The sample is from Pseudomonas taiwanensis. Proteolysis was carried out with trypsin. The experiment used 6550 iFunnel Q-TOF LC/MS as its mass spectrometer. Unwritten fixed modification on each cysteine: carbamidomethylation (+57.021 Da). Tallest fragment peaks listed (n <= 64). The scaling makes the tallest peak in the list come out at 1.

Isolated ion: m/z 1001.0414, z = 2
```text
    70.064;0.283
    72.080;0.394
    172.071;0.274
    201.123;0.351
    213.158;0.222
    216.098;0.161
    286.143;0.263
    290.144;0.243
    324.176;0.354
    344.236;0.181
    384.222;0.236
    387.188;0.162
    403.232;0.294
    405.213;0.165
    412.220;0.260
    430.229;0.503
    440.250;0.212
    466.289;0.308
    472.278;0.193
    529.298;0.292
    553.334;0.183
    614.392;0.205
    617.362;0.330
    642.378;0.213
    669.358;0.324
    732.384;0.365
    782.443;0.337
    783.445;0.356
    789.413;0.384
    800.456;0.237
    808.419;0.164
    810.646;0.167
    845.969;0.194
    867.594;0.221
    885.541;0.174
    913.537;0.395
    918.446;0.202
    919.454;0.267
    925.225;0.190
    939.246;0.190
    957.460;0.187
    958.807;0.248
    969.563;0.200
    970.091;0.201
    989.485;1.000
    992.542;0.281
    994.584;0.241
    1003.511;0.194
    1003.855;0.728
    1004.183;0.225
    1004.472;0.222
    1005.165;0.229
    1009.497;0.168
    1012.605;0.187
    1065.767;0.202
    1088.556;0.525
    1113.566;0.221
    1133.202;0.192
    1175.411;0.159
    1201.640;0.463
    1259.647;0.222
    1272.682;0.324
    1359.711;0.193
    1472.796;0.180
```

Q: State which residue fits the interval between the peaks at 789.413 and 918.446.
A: Observed 129.033, residue mass 129.043, matched to glutamate (E).

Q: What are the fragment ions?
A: 72.080 -> V immonium, 201.123 -> int. SL, 213.158 -> int. LV, 290.144 -> y2, 387.188 -> int. GDTL, 403.232 -> y3, 412.220 -> b5-H2O, 430.229 -> b5, 529.298 -> b6, 617.362 -> y5, 642.378 -> b7, 732.384 -> y6, 782.443 -> b9-H2O, 789.413 -> y7, 800.456 -> b9, 885.541 -> a10, 913.537 -> b10, 918.446 -> y8, 989.485 -> y9, 992.542 -> precursor-NH3++, 994.584 -> b11-H2O, 1012.605 -> b11, 1088.556 -> y10, 1201.640 -> y11, 1272.682 -> y12, 1359.711 -> y13, 1472.796 -> y14

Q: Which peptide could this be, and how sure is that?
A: ASASLVLSALVAEGDTLIDR [confident, 99%]

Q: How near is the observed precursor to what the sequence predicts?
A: Error -5.4 ppm vs. calculated m/z 1001.0468.